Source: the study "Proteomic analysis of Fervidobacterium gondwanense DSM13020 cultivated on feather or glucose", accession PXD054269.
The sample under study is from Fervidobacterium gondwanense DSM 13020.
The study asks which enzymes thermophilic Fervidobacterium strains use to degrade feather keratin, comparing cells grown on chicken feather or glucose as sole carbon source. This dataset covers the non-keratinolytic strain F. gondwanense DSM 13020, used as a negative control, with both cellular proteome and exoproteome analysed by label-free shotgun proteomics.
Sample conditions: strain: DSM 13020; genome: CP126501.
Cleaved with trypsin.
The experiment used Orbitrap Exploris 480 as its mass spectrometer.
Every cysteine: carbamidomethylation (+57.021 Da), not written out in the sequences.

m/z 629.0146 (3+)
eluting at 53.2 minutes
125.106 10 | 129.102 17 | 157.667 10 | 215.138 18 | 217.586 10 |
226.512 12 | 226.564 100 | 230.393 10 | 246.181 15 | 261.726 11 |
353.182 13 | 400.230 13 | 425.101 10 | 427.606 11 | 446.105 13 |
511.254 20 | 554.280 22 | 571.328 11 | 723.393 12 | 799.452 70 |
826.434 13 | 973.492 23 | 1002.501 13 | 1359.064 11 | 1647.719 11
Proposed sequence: KATAAQTATEIPIEVDVK, 60%
Annotated peaks:
y1-H2O: 129.102
y2: 246.181
y7 2+: 400.230
int. PIEVD: 554.280
y7: 799.452
b9-H2O: 826.434
b10: 973.492